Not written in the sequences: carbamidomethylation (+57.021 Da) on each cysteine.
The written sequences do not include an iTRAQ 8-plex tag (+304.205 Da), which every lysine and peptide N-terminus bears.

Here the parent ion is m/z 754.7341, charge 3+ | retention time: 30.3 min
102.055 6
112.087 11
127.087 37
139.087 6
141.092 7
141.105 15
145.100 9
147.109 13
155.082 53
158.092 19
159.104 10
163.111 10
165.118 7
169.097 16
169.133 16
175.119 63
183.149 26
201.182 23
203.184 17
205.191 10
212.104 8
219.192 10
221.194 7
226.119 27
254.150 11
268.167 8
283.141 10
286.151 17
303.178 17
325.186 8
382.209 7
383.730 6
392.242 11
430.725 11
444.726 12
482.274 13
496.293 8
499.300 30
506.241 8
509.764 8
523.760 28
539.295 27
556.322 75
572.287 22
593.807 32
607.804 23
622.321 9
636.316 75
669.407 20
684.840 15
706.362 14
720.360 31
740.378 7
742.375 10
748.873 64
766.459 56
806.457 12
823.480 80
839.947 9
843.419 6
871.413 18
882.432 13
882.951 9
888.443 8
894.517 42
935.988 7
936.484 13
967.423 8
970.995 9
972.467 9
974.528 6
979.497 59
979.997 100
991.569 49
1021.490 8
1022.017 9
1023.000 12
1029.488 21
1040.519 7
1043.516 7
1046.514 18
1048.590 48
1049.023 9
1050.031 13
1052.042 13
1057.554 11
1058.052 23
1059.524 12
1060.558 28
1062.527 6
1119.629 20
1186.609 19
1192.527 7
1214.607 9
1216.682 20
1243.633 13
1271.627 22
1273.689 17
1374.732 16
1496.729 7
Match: SGD[Dehydrated]RGETGPAGPAGPIGPVGAR (prob. 0.70); or SGDRGE[Dehydrated]TGPAGPAGPIGPVGAR (prob. 0.05); or S[Dehydrated]GDRGETGPAGPAGPIGPVGAR (prob. 0.05); or something else (prob. 0.20)
From protein: Collagen type I alpha 1 chain (COL1A1, A0A452FHU9)
Residues: 1062-1083
Neutral mass: 2261.180 Da
Ions assigned for the first candidate: {"E immonium": 102.055, "R-NH3 immonium": 112.087, "internal-GP-CO": 127.087, "internal-GP": 155.082, "y(1)-NH3+": 158.092, "internal-PA": 169.097, "y(1)+": 175.119, "internal-GPA": 226.119, "internal-GPV": 254.150, "internal-GPI": 268.167, "internal-GPAG": 283.141, "y(3)-NH3+": 286.151, "y(3)+": 303.178, "internal-GPIG": 325.186, "y(8)++": 383.730, "b(1)+": 392.242, "b(6)++": 444.726, "y(5)-NH3+": 482.274, "y(11)++": 496.293, "y(5)+": 499.300, "b(8)++": 523.760, "y(6)-NH3+": 539.295, "y(6)+": 556.322, "b(9)++": 572.287, "b(10)++": 607.804, "b(11)++": 636.316, "y(7)+": 669.407, "b(12)++": 684.840, "b(13)++": 720.360, "b(5)-NH3+": 742.375, "b(14)++": 748.873, "y(8)+": 766.459, "y(9)-NH3+": 806.457, "y(9)+": 823.480, "b(6)-NH3+": 871.413, "b(6)+": 888.443, "y(10)+": 894.517, "y(21)++": 935.988, "y(21)++ isotope": 936.484, "b(7)-NH3+": 972.467, "y(11)-NH3+": 974.528, "y(11)+": 991.569, "b(8)-NH3+": 1029.488, "b(8)+": 1046.514, "y(12)+": 1048.590, "y(13)+": 1119.629, "a(10)+": 1186.609, "b(10)+": 1214.607, "y(14)+": 1216.682, "a(11)+": 1243.633, "b(11)+": 1271.627, "y(15)+": 1273.689, "y(16)+": 1374.732, "b(14)+": 1496.729}

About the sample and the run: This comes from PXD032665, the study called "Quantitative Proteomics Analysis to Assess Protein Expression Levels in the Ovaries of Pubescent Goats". Biological source: Capra hircus. Sample details: strain: Anhui white goat; material: ovary; itraq mix: prepubertal and pubertal ovaries. The protease here was trypsin. These spectra were measured on Q Exactive HF.